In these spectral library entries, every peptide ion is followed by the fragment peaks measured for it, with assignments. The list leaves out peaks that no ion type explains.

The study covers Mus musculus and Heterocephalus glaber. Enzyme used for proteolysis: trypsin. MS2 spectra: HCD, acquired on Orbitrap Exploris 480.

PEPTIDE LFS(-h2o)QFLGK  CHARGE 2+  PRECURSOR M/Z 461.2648
BEGIN PEAKS
120.0809,85 <imm F>
129.1024,26 <y1-H2O>
130.0861,12 <y1-NH3>
147.1135,15 <y1>
186.1242,10 <y2-H2O>
187.1093,5 <y2-NH3>
198.0879,6 <S(-h2o)Q internal>
204.1345,33 <y2>
233.1659,12 <a2>
261.1606,12 <b2>
317.2192,23 <y3>
322.6750,3 <y6-NH3 2+>
396.2092,5 <y7-NH3 2+>
404.7218,10 <y7 2+>
441.2134,8 <b4-NH3>
452.7502,3 <parent-NH3 2+>
458.2386,10 <b4>
464.2935,25 <y4>
492.2252,29 <FS(-h2o)QF internal>
575.3211,11 <y5-NH3>
577.3165,16 <a5>
588.2845,11 <b5-NH3>
592.3493,4 <y5>
605.3088,21 <b5>
661.3717,12 <y6>
790.4258,3 <y7-H2O>
791.4190,5 <y7-NH3>
808.4365,100 <y7>
END PEAKS
Conf.: fairly confident, 90%

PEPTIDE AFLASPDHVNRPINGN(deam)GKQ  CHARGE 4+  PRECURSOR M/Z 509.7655
BEGIN PEAKS
110.0716,8 <imm H>
120.0809,100 <imm F>
130.0497,26 <y1-NH3>
147.0767,58 <y1>
157.1340,15 <LA-CO internal>
159.0769,6 <AS internal>
185.0922,4 <SP internal>
185.1298,20 <LA internal>
186.1254,5 <GK internal>
191.1183,97 <a2>
213.0883,6 <PD internal>
219.1131,46 <b2>
233.1658,16 <FL-CO internal>
261.1600,7 <FL internal>
275.1726,5 <y2>
332.1932,17 <b3>
350.1442,7 <PDH internal>
445.5706,16 <y12 3+>
483.9102,6 <y13 3+>
484.2461,6 <y9-NH3 2+>
504.2482,4 <y5>
516.2617,47 <y14 3+>
545.2759,26 <y15 3+>
549.7899,7 <y10 2+>
568.9495,17 <b16 3+>
590.8116,4 <y11-NH3 2+>
599.3194,17 <y11 2+>
606.6469,17 <y17 3+>
618.2833,7 <y6>
659.3455,8 <y12-NH3 2+>
667.8552,22 <y12 2+>
725.3698,8 <y13 2+>
765.3767,6 <y14-NH3 2+>
773.8922,27 <y14 2+>
808.8925,5 <y15-NH3 2+>
817.4075,16 <y15 2+>
828.4189,7 <y8>
852.9241,8 <b16 2+>
END PEAKS
Conf.: fairly confident, 90%
Close rivals: AFLASPDHVNRPIN(deam)GNGKQ, doubtful, 10%

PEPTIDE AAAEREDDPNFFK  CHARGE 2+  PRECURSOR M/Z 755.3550
BEGIN PEAKS
115.0873,3 <a2>
120.0810,28 <imm F>
129.1024,8 <y1-H2O>
130.0861,6 <y1-NH3>
143.0819,3 <b2>
147.1131,12 <y1>
212.1033,7 <PN internal>
276.1714,2 <y2-H2O>
294.1820,20 <y2>
327.1287,1 <DPN internal>
343.1613,2 <b4>
359.1709,10 <PNF internal>
429.6833,1 <b8 2+>
441.2518,9 <y3>
499.2635,2 <b5>
506.2397,3 <PNFF internal>
535.2292,6 <b10 2+>
555.2924,4 <y4>
608.7676,3 <b11 2+>
635.3254,3 <y5-NH3>
652.3455,35 <y5>
673.2984,2 <b12-H2O 2+>
743.3338,11 <b7>
746.8394,2 <parent-NH3 2+>
767.3655,2 <y6>
840.3501,4 <b8-H2O>
858.3599,100 <b8>
955.4169,4 <b9>
1041.4656,4 <a10>
1069.4575,30 <b10>
1188.5273,13 <a11>
1199.5044,2 <b11-NH3>
1216.5260,13 <b11>
1335.5951,5 <a12>
1363.6000,5 <b12>
END PEAKS
Conf.: confident, 99%

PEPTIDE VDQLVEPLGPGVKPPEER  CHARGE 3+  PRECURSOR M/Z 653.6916
BEGIN PEAKS
175.1188,8 <y1>
183.1497,4 <PL-CO internal>
185.1653,4 <LV-CO internal>
187.1080,8 <a2>
201.1234,4 <VE-CO internal>
211.1437,4 <PL internal>
213.1602,4 <LV internal>
214.1557,4 <QL-CO internal>
215.1031,11 <b2>
229.1194,5 <VE internal>
242.1498,6 <QL internal>
244.0935,21 <DQ internal>
268.1670,5 <PLG internal>
304.1620,16 <y2>
311.1735,3 <GPGV internal>
315.1670,4 <a3>
341.2203,3 <QLV internal>
343.1620,41 <b3>
357.1778,13 <DQL internal>
382.2454,3 <PGVK internal>
428.2527,5 <a4>
456.2453,15 <b4>
504.7769,17 <y9 2+>
521.3071,6 <PLGPGV internal>
530.2557,6 <y4>
533.2881,41 <y10 2+>
589.8294,8 <y11 2+>
627.3103,58 <y5>
629.8490,3 <y12-NH3 2+>
638.3569,100 <y12 2+>
693.8728,30 <y13-H2O 2+>
702.8788,33 <y13 2+>
752.4145,30 <y14 2+>
755.4091,19 <y6>
808.9607,12 <y15 2+>
854.4728,4 <y7>
911.4957,6 <y8>
1008.5441,22 <y9>
1065.5712,22 <y10>
1178.6647,6 <y11>
1275.7031,17 <y12>
END PEAKS
Conf.: confident, 99%

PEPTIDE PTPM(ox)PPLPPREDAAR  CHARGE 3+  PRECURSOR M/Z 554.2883
BEGIN PEAKS
171.1135,9 <a2>
175.1200,4 <y1>
181.0973,7 <b2-H2O>
199.1080,6 <b2>
217.1013,3 <PM(ox)-CO internal>
245.0958,19 <PM(ox) internal>
317.1945,9 <y3>
447.7264,3 <y8-NH3 2+>
456.2412,4 <y8 2+>
488.2546,6 <y13 3+>
561.3079,15 <y10 2+>
601.3224,10 <y11-NH3 2+>
609.8335,100 <y11 2+>
683.3558,7 <y12 2+>
699.8826,23 <y13-CH4SO 2+>
731.8806,20 <y13 2+>
894.4569,4 <y8-NH3>
END PEAKS
Conf.: confident, 99%